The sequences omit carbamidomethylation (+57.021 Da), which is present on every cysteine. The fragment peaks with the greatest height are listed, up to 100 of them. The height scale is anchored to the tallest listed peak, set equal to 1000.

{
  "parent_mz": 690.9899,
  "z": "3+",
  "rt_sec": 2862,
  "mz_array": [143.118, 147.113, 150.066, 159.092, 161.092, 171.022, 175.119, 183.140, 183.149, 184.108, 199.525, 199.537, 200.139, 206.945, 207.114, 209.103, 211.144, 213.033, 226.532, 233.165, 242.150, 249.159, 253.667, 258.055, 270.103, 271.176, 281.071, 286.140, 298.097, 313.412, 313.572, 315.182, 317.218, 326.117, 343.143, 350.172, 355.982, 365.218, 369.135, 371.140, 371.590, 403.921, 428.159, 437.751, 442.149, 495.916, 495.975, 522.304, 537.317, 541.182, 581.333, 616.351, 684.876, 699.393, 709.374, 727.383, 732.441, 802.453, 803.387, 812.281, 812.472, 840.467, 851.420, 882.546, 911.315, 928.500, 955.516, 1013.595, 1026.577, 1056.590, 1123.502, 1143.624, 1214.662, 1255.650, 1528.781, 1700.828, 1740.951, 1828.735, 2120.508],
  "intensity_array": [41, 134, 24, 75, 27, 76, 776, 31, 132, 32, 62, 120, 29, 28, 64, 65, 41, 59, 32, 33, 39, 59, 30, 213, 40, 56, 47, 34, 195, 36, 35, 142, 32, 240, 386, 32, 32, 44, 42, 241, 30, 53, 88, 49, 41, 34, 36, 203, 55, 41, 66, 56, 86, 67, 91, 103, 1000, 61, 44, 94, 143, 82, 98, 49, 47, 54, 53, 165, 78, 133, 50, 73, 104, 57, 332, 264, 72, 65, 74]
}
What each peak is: y6 (732.441), y1 (175.119), a3 (343.143), y13 (1528.781), y15 (1700.828), b3 (371.140), b2 (258.055), y4 (522.304), internal-CH (298.097), y9-NH3 (1056.590), internal-PI-CO (183.149), y11-NH3 (1214.662), b4 (428.159), y12++ (684.876), y10-NH3 (1143.624), internal-HA (209.103), y2-NH3 (271.176), y11++ (616.351), y9++ (537.317), b8 (911.315), internal-CHA (369.135), internal-PI (211.144), internal-CH-CO (270.103), internal-IGD (286.140)
Possible identities:
1) CN(-nh3)IGDCHASGQRPISFIR (prob. 75%)
Observed mass: 2069.948 Da

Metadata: Organism of origin: Schistosoma mansoni. Sample conditions: material: esophageal fragment; time: adult, 45 days after mouse infection. Cleavage enzyme: trypsin.